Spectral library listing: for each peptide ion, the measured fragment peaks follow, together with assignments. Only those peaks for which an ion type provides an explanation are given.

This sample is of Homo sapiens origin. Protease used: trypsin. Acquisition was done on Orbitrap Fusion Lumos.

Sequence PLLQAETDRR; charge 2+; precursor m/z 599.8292
175.118	56	y1
183.149	65	a2
211.144	58	b2
227.175	14	internal LL
313.210	17	y2-H2O
324.228	22	b3
331.220	100	y2
438.220	7	y7^2
452.286	13	b4
494.764	20	y8^2
523.326	7	b5
529.280	6	y4-H2O
530.267	8	y4-NH3
547.296	12	y4
551.305	21	y9^2
590.826	19	parent-H2O^2
591.321	51	parent-NH3^2
652.368	10	b6
659.315	11	y5-NH3
730.348	21	y6-NH3
747.371	9	y6
858.410	17	y7-NH3
868.442	34	b8
875.434	12	y7
971.493	30	y8-NH3
988.522	9	y8
1024.544	21	b9
1084.578	9	y9-NH3
Match probability: 0.99